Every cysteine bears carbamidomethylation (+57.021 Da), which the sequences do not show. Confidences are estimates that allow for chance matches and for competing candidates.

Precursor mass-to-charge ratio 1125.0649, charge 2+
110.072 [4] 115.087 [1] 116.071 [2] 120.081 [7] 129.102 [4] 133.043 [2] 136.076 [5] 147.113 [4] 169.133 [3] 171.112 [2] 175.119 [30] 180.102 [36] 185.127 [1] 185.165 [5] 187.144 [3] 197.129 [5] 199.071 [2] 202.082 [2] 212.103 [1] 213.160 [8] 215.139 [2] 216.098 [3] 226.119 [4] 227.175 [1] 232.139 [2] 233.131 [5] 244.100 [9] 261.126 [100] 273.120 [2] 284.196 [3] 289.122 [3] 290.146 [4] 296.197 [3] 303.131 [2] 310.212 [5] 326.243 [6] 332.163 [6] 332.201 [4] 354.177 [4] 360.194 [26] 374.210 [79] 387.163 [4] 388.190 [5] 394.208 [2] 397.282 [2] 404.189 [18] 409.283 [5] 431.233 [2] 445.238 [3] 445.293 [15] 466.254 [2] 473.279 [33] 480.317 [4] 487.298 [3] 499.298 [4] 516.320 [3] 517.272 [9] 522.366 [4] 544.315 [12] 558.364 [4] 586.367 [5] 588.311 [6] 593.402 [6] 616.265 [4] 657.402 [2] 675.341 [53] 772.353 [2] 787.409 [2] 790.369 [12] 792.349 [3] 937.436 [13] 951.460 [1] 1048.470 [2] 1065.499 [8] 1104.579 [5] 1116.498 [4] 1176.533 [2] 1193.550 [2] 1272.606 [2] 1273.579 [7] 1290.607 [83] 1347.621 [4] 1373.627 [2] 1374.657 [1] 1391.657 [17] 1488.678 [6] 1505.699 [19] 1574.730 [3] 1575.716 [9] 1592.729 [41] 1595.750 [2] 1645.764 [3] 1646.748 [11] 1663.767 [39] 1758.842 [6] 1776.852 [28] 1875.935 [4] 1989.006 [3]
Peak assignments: 120.081: imm F | 175.119: y(1) | 185.127: LA internal | 185.165: LV-28 internal | 197.129: b(2)-64 | 202.082: SN internal | 213.160: LV internal | 216.098: NT internal | 226.119: PQ internal | 233.131: a(2) | 261.126: b(2) | 273.120: y(2)-17 | 284.196: VLA internal | 290.146: y(2) | 303.131: SNT internal | 310.212: b(3)-64 | 326.243: LVL internal | 354.177: PQQ internal | 360.194: M(ox)LV internal | 374.210: b(3) | 387.163: y(3)-17 | 397.282: LVLA internal | 404.189: y(3) | 409.283: b(4)-64 | 473.279: b(4) | 517.272: y(4) | 522.366: b(5)-64 | 586.367: b(5) | 588.311: y(5) | 593.402: b(6)-64 | 657.402: b(6) | 675.341: y(6) | 772.353: y(7)-18 | 790.369: y(7) | 937.436: y(8) | 1048.470: y(9)-17 | 1065.499: y(9) | 1176.533: y(10)-17 | 1193.550: y(10) | 1272.606: y(11)-18 | 1273.579: y(11)-17 | 1290.607: y(11) | 1391.657: y(12) | 1488.678: y(13)-17 | 1505.699: y(13) | 1574.730: y(14)-18 | 1575.716: y(14)-17 | 1592.729: y(14) | 1645.764: y(15)-18 | 1646.748: y(15)-17 | 1663.767: y(15) | 1758.842: y(16)-18 | 1776.852: y(16) | 1875.935: y(17) | 1989.006: y(18)
Top hit: IM(ox)LVLASNTPQQFDSAINDR [near certain]
Modifications: oxidation on M2
Formula: C96H157N27O33S
Calculated mass: 2248.1158 Da
Precursor error: -0.2 ppm
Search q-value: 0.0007
Observed mass: 2248.115 Da
Stretches of unproven order: I1-M2

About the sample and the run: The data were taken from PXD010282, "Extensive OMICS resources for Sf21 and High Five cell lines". Species listed for the study: Spodoptera frugiperda and Trichoplusia ni. Sample details: strain: Sf21; material: cells; extract: tryptic peptides, high pH reversed-phase prefractionated; method: MaxQuant Andromeda peak list, HCD FTMS. Peptides were produced with trypsin as the protease. Charge deconvolution was applied to those fragments whose charge was readable.